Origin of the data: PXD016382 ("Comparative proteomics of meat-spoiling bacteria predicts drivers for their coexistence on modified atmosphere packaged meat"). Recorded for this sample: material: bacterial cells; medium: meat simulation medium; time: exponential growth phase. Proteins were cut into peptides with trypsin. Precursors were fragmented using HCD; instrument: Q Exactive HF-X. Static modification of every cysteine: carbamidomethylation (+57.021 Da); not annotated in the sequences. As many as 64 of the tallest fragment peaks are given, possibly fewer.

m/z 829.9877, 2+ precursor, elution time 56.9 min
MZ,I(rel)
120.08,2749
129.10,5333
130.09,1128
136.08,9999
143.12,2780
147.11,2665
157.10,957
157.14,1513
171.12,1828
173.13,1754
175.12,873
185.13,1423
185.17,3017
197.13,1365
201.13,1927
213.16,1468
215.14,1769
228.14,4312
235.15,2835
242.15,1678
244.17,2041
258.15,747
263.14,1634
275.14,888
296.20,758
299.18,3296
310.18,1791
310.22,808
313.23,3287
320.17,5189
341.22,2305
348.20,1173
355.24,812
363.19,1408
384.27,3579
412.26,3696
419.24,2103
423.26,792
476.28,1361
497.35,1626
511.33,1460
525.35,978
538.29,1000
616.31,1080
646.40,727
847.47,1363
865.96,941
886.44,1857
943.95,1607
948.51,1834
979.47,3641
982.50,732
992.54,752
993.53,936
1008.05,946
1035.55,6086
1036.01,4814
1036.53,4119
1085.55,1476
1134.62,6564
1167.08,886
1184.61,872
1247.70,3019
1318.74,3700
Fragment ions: 147.11 is y1, 363.19 is y3, 476.28 is y4, 847.47 is y8, 948.51 is y9, 1035.55 is y10, 1134.62 is y11, 1247.70 is y12, 1318.74 is y13, 171.12 is b2, 228.14 is b3, 341.22 is b4, 412.26 is b5, 525.35 is b6, 129.10 is y1-H2O, 130.09 is y1-NH3, 143.12 is a2, 313.23 is a4, 384.27 is a5, 497.35 is a6, 242.15 is int. GIA, 355.24 is int. LGIA
Possible peptides:
1. GLGIAIVSTSNGLLTDK [99%]
Chemical formula: C72H127N19O25
Calculated mass: 1657.9251 Da
Precursor mass error: +21.6 ppm
Backbone bonds with an ion: 11 of 16
Protein's organism: Brochothrix thermosphacta
Peptide ends: one end was not made by the enzyme
Stretches of unproven order: G1-L2, S10-L13, T15-D16